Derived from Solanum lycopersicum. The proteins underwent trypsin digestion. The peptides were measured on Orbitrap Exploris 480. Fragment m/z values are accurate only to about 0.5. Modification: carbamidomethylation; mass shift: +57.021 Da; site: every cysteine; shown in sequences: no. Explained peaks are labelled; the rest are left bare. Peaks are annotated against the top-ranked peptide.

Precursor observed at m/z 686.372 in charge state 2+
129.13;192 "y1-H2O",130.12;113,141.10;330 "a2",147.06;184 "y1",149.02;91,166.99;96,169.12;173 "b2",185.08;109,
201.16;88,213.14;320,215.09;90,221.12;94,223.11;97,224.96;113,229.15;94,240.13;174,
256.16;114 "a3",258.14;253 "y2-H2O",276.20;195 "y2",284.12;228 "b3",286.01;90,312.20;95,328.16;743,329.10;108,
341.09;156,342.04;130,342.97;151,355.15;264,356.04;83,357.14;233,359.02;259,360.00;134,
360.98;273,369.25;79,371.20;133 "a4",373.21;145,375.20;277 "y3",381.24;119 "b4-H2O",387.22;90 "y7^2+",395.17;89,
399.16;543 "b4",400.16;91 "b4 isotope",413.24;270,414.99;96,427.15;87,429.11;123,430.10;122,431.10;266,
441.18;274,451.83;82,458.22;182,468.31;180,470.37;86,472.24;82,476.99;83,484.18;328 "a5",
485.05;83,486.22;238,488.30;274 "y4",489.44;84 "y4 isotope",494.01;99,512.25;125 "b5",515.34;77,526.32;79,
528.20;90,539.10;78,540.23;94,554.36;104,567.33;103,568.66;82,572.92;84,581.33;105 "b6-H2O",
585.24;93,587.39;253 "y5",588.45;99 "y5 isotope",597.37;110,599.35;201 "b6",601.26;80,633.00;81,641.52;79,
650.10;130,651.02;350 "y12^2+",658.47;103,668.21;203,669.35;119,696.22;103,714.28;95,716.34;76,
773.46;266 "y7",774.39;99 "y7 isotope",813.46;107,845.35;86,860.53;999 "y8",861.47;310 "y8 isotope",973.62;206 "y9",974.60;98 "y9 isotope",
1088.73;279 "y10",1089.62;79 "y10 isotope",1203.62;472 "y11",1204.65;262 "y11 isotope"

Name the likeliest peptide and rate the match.
APDDISSVVLVEK
Conf.: 99%
Other candidates: n/a